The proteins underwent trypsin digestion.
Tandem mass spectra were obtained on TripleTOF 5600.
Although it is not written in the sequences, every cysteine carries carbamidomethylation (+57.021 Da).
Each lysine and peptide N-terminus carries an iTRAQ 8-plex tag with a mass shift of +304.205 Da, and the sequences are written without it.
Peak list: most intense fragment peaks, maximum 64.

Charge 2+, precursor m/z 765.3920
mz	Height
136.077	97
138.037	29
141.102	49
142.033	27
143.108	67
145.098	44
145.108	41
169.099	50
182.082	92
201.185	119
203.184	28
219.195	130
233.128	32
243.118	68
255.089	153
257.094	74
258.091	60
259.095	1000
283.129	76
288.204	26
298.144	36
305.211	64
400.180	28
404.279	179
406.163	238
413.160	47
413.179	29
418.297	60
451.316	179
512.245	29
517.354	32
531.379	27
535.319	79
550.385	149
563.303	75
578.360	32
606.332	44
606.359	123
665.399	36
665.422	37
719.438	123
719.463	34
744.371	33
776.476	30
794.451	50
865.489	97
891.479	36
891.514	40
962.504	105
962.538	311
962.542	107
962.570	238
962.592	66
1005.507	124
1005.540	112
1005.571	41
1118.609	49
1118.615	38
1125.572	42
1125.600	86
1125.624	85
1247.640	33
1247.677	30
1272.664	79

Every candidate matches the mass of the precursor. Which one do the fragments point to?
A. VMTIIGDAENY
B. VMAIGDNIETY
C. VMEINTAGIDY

Answer: B

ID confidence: near certain
Fragment matches: b1 = 404.279, b3 = 606.359, b4 = 719.438, b7 = 1005.540, Y immonium = 136.077, y1 = 182.082, b2 = 535.319, y2 = 283.129, whole tag = 305.211, b8 = 1118.615, b6 = 891.479, a3 = 578.360, b5 = 776.476, b9 = 1247.677